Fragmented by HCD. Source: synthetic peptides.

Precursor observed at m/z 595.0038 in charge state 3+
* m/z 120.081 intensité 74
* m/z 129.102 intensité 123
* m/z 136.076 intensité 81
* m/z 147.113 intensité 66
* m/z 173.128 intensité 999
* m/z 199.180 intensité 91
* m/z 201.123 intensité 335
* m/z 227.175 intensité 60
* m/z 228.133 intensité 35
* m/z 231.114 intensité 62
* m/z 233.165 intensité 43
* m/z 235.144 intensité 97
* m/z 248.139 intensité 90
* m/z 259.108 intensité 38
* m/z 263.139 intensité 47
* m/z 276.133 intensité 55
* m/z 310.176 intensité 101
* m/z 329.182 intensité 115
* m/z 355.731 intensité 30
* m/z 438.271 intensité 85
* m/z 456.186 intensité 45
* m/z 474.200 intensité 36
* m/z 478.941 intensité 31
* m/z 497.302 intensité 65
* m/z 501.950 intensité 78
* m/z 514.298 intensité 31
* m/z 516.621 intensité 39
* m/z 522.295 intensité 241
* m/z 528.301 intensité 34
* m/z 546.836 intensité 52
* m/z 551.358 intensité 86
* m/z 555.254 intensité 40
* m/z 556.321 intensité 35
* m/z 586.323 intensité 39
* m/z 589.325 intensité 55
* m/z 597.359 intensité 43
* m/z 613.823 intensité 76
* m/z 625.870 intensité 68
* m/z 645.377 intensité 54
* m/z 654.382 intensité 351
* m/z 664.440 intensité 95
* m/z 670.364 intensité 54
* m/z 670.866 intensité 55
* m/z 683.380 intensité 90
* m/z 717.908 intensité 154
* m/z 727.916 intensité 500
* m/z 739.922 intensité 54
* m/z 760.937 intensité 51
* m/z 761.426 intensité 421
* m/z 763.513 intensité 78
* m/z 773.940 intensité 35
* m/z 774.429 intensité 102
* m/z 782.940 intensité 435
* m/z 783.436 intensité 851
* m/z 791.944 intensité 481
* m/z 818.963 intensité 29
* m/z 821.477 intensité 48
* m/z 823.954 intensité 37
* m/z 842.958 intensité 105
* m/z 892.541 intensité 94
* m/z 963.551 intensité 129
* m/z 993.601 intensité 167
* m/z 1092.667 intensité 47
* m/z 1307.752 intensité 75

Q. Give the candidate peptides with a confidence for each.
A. TVQFGGTVTEVLLKYK
Probability: 0.99

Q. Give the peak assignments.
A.
Imm-F	120.081
y1-H2O	129.102
Imm-Y	136.076
y1	147.113
a2	173.128
internal LL-CO	199.180
b2	201.123
internal LL	227.175
internal VQ	228.133
internal QF-CO	248.139
internal QF	276.133
y2	310.176
b3	329.182
y3	438.271
y8 2+	497.302
y14 3+	528.301
y9 2+	546.836
y4	551.358
p-NH3 3+	589.325
y10 2+	597.359
y11 2+	625.870
y12-H2O 2+	645.377
y12 2+	654.382
y5	664.440
y13 2+	727.916
y6	763.513
y14-H2O 2+	782.940
y14-NH3 2+	783.436
y14 2+	791.944
y8	993.601
y9	1092.667
y12	1307.752